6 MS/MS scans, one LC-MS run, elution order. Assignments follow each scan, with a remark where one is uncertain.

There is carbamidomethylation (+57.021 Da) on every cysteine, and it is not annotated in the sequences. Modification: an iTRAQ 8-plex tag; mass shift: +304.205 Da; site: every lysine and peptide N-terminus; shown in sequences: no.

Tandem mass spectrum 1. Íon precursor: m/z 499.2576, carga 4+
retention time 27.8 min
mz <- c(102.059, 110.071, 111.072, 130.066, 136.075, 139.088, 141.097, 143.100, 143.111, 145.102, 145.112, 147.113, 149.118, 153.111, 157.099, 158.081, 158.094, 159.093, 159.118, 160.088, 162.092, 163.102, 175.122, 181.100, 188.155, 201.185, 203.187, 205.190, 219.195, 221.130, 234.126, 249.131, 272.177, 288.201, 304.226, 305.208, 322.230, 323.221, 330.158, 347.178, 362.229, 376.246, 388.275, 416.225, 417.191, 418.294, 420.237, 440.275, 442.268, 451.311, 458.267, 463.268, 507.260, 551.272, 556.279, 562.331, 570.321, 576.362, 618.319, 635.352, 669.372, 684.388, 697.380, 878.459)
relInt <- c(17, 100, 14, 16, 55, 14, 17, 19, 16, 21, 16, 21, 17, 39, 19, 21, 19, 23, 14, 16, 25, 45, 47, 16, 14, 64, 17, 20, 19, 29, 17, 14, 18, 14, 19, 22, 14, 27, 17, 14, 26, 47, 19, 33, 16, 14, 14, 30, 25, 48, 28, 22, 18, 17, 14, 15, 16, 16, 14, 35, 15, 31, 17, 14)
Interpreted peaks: 110.071 = imm(H); 136.075 = imm(Y); 376.246 = b1; 175.122 = y1; 635.352 = y5; 416.225 = b5(2+); 158.094 = y1-NH3; 570.321 = b3; 618.319 = y5-NH3; 288.201 = y2
Sequence: AGHNFYHVEPSYLR, probability 0.90
Precursor error: -5.0 ppm
Residues the ladder does not order: G2-H3, N4-F5, Y6-E9, P10-Y12

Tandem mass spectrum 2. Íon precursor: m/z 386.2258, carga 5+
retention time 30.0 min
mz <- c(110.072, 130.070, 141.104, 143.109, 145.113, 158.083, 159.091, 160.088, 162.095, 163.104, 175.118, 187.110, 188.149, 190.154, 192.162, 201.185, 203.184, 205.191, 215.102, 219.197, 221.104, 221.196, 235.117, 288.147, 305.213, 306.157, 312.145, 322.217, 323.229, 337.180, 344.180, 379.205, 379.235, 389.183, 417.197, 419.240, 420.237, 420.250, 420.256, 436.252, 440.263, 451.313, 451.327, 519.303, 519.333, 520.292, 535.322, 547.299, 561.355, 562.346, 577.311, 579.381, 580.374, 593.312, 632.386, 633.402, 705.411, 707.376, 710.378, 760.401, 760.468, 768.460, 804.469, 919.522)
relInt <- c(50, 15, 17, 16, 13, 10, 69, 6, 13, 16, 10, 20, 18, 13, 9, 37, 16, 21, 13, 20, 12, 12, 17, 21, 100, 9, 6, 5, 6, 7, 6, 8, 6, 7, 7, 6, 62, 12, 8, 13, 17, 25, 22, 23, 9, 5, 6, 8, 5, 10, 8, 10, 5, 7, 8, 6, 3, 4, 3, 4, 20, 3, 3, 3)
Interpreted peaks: 159.091 = imm(W); 420.237 = b1; 110.072 = imm(H); 451.313 = y1; 519.303 = b2; 562.346 = y2-NH3; 579.381 = y2; 379.205 = internal LQH; 632.386 = b3
Sequence: DVLQHPAWPQK, probability 0.95
Precursor error: -0.6 ppm
Residues the ladder does not order: Q4-P9

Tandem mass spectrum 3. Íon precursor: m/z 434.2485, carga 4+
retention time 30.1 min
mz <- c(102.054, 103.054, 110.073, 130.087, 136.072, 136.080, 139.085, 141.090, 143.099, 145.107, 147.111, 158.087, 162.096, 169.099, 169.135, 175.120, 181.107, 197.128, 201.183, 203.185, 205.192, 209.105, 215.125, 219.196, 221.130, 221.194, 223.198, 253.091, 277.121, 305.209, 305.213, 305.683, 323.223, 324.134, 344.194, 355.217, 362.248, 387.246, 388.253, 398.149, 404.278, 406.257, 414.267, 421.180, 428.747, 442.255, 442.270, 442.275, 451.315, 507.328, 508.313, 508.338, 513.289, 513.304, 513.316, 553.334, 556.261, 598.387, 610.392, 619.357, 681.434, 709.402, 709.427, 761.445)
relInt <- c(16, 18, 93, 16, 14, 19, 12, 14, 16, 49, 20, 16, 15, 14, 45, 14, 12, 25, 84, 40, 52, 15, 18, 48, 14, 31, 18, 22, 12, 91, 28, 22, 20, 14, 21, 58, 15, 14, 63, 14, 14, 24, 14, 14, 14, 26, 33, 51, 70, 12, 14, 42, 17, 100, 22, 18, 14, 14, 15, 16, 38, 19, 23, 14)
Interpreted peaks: 513.304 = y7(2+); 451.315 = y1; 681.434 = a3; 305.213 = whole tag; 709.427 = b3
Sequence: IYQFTAASPK, probability 0.30

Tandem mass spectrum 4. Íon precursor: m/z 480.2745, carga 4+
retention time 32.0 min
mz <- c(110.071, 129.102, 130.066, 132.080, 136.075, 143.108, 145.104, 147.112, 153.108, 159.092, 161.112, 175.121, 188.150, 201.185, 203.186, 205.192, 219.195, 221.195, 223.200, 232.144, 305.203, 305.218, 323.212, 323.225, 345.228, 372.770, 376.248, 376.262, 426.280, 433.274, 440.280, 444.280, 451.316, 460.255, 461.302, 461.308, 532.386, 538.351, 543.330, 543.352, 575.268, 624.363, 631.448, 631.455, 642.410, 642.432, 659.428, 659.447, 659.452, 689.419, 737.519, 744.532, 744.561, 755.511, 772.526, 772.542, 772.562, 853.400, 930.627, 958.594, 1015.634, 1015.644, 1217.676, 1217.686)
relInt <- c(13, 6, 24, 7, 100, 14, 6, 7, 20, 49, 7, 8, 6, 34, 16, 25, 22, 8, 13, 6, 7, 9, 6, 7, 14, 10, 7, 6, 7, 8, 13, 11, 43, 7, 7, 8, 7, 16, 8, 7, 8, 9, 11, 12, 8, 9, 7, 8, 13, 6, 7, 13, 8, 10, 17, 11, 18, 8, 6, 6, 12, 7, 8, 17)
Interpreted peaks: 136.075 = imm(Y); 159.092 = imm(W); 451.316 = y1; 1217.686 = b8; 538.351 = y2; 659.452 = b3; 1015.634 = b6; 631.455 = a3; 772.542 = b4; 755.511 = b4-NH3; 642.432 = b3-NH3; 543.330 = b7-NH3(2+); 461.308 = b1; 543.352 = b2-NH3; 532.386 = a2
Sequence: RVVLWGSDYSK, probability 0.90
Precursor error: -12.7 ppm
Residues the ladder does not order: W5-G6, S7-D8

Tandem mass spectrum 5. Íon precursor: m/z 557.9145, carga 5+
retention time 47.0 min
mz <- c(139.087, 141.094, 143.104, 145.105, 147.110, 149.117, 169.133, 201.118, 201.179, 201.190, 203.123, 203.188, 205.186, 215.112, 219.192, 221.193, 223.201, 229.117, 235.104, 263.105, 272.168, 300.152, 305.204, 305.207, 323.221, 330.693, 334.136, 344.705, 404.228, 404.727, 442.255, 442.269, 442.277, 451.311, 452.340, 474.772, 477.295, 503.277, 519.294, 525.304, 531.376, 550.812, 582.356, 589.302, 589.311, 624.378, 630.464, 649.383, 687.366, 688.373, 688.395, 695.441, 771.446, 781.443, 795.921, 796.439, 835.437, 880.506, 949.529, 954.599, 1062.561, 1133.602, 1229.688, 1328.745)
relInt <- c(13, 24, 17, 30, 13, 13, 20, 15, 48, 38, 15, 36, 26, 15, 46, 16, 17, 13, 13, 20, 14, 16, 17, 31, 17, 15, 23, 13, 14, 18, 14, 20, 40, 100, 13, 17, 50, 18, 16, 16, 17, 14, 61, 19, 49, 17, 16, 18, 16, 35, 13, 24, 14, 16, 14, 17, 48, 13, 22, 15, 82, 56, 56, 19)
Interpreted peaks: 451.311 = y1; 1229.688 = b5; 477.295 = b3(2+); 1328.745 = b6; 649.383 = y3-NH3; 781.443 = y4; 795.921 = b8(2+); 880.506 = y5
Sequence: KTDFEVFDALMVDSQK, probability 0.90
Precursor error: +8.1 ppm
Residues the ladder does not order: K1-D3, F4-E5, F7-D8, A9-M11, D13-Q15

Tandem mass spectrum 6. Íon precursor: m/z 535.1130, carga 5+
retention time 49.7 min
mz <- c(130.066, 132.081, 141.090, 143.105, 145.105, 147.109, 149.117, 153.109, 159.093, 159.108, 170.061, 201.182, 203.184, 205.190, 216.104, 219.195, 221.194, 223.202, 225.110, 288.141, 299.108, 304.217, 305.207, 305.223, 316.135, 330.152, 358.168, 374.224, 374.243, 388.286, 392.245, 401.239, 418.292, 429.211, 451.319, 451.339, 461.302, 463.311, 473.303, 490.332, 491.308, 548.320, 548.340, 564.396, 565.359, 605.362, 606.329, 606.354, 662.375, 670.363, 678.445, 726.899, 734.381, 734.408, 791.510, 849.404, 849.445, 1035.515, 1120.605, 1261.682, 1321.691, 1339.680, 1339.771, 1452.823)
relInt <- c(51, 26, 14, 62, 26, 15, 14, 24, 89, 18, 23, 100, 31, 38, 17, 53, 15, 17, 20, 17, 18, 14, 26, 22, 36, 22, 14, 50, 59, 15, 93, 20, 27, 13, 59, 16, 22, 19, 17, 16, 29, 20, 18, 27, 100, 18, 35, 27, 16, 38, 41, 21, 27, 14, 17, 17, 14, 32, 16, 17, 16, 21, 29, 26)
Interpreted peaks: 565.359 = y2; 392.245 = b1; 159.093 = imm(W); 451.319 = y1; 678.445 = y3; 670.363 = b7(2+); 606.329 = b3; 491.308 = b2; 1452.823 = b8; 726.899 = b8(2+); 463.311 = a2; 548.340 = b5(2+); 473.303 = b2-H2O; 429.211 = internal IWE
Sequence: SVDGKEDLIWELLNK, probability 0.99
Precursor error: -2.8 ppm
Residues the ladder does not order: G4-K5, E6-D7, I9-L12

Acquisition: Species sampled: Felis catus. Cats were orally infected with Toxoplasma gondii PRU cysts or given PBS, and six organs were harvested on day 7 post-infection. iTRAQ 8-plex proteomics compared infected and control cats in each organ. Recorded for this sample: time: 7 days post-infection. The digest was prepared with trypsin. The spectra were recorded on TripleTOF 5600.